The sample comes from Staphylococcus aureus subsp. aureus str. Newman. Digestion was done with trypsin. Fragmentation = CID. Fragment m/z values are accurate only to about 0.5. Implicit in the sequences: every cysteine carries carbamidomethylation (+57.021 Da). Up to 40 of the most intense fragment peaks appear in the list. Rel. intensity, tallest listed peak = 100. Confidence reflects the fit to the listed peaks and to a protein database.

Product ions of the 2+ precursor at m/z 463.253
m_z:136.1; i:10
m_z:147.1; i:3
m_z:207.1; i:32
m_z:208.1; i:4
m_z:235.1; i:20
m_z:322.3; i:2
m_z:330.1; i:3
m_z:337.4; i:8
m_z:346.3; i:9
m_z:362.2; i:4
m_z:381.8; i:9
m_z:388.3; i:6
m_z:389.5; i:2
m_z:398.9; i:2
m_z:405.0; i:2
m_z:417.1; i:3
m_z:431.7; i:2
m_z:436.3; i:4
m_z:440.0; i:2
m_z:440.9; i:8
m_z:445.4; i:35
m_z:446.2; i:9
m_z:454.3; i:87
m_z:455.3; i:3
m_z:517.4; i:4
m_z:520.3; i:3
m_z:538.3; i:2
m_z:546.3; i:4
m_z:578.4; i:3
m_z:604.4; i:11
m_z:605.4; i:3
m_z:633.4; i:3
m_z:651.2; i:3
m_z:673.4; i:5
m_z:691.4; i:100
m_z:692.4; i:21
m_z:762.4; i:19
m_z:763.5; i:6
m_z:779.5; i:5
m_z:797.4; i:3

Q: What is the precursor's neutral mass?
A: 924.491 Da, where the mass equals 2 times (m/z − 1.00728).

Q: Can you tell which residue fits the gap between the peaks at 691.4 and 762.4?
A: That is a gap of 71.0, so it matches alanine (A) (residue mass 71.0).

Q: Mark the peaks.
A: 147.1 -> y1 +K, 388.3 -> y3 +LK, 517.4 -> y4 +E, 604.4 -> y5 +S, 691.4 -> y6 +S, 346.3 -> y6++, 762.4 -> y7 +A, 381.8 -> y7++, 235.1 -> b2 +YA, 322.3 -> b3 +S, 538.3 -> b5 +SE, 651.2 -> b6 +L, 779.5 -> b7 +K, 673.4 -> y6-H2O, 520.3 -> b5-H2O, 633.4 -> b6-H2O, 207.1 -> a2, 454.3 -> parent-H2O++, 389.5 -> y3 M+1, 605.4 -> y5 M+1, 692.4 -> y6 M+1, 763.5 -> y7 M+1

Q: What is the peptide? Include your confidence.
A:
* YASSELKK - 99%

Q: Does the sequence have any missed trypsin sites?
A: Number missed: 1, directly after K7.

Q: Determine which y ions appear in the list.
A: y1, y3, y4, y5, y6 and y7.